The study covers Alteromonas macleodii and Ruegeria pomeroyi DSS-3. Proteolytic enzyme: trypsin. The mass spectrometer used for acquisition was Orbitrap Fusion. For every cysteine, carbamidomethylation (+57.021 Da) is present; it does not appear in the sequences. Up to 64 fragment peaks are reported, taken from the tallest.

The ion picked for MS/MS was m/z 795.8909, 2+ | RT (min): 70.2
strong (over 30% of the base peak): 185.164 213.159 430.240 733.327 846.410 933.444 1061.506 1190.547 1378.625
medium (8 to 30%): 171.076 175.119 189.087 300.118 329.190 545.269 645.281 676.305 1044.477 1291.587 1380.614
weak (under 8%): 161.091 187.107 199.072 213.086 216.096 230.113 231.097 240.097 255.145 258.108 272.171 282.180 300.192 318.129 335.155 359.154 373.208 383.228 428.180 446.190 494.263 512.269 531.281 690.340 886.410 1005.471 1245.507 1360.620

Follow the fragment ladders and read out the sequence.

With a charge of 2+, the precursor at m/z 795.8909 amounts to 1589.767 Da as a neutral molecule.

Starting from water plus a proton (19.018), the y series reads from the C-terminus:
y1 175.119: +156.101 = R
y2 272.171: +97.052 = P
y3 329.190: +57.019 = G
y4 430.240: +101.050 = T
y5 545.269: +115.029 = D
y6 676.305: +131.036 = M
y7 733.327: +57.022 = G
y8 846.410: +113.083 = L/I
y9 933.444: +87.034 = S
y10 1061.506: +128.062 = Q
y11 1190.547: +129.041 = E
y12 1291.587: +101.040 = T
y13 1378.625: +87.038 = S
From: last y ion; to: whole peptide (MH+); difference: 212.15 = tentatively L/I + V, order unknown

We read the b series from the N-terminus, starting from a proton (1.007):
b2 213.159: +212.152 = tentatively L/I + V, order unknown
b3 300.192: +87.033 = S

That gives [212.152]STEQSLGMDTGPR; these steps do not settle the rest. L is written for L/I.

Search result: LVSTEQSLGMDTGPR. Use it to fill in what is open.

The gap of 212.152 is LV, calculated 212.152.
Total: 1589.772 Da calculated, 1589.767 Da from the precursor.

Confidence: confident
Ion assignments: int ST-28 = 161.09 | int ST-18 = 171.08 | y1 = 175.12 | a2 = 185.16 | int VS = 187.11 | int ST = 189.09 | int TE-18 = 213.09 | b2 = 213.16 | int QS = 216.10 | int EQ-28 = 230.11 | int TE = 231.10 | int EQ-18 = 240.10 | y2-17 = 255.15 | int EQ = 258.11 | y2 = 272.17 | b3-18 = 282.18 | int STE-18 = 300.12 | b3 = 300.19 | int STE = 318.13 | y3 = 329.19 | int TEQ = 359.15 | b4-18 = 383.23 | y4 = 430.24 | int STEQ = 446.19 | b5-18 = 512.27 | y5 = 545.27 | y6 = 676.31 | y7 = 733.33 | y8 = 846.41 | y9 = 933.44 | y10-17 = 1044.48 | y10 = 1061.51 | y11 = 1190.55 | y12 = 1291.59 | y13-18 = 1360.62 | y13 = 1378.63